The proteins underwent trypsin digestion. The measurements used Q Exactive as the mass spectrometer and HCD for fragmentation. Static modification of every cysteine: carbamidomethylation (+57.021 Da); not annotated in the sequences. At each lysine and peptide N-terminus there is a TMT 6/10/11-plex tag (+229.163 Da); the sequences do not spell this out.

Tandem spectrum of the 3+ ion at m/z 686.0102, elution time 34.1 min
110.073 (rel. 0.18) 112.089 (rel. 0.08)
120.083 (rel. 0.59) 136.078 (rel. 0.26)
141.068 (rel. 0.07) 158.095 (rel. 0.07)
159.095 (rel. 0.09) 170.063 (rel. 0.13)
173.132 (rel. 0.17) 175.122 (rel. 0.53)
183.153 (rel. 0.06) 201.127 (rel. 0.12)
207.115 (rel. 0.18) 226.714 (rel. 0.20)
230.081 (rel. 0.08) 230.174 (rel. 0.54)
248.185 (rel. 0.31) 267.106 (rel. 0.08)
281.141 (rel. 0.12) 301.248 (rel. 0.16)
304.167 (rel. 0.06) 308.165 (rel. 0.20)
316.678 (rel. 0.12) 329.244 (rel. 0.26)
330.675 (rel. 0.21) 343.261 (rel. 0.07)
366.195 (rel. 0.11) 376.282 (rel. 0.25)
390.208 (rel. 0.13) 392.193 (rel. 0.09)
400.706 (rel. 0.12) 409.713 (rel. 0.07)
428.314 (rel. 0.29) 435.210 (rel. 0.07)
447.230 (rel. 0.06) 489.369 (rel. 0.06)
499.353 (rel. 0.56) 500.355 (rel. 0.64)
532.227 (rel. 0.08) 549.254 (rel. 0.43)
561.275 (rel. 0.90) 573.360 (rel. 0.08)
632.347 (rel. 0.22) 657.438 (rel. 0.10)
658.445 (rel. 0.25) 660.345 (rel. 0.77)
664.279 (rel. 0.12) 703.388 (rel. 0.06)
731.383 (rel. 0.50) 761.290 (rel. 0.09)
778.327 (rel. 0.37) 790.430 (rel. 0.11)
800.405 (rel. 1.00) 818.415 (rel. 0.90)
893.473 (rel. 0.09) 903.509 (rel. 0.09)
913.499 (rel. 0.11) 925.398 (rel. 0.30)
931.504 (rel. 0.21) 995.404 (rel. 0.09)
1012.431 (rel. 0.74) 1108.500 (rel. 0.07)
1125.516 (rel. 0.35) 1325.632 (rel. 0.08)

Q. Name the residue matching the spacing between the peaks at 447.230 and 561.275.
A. They sit 114.045 apart, and that matches asparagine (N) (residue mass 114.043).

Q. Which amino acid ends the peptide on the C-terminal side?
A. Arginine, R.

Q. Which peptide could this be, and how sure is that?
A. CGNVASILSFNDNMER
Assignment confidence: 99%

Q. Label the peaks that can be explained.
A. 112.089 R-17 immonium | 120.083 F immonium | 158.095 y1-17 | 173.132 internal SI-28 | 175.122 y1 | 201.127 internal SI | 230.081 internal ND | 230.174 tag ion | 304.167 y2 | 390.208 b1 | 435.210 y3 | 447.230 b2 | 532.227 y4-17 | 549.254 y4 | 561.275 b3 | 632.347 a4 | 660.345 b4 | 664.279 y5 | 703.388 a5 | 731.383 b5 | 778.327 y6 | 790.430 a6 | 800.405 b6-18 | 818.415 b6 | 903.509 a7 | 913.499 b7-18 | 925.398 y7 | 931.504 b7 | 995.404 y8-17 | 1012.431 y8 | 1108.500 y9-17 | 1125.516 y9 | 1325.632 y11

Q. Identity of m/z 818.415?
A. The ion at m/z 818.415 is b6, corresponding to the first 6 residues (CGNVAS), charge 1+.

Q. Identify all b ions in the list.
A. b1, b2, b3, b4, b5, b6 and b7.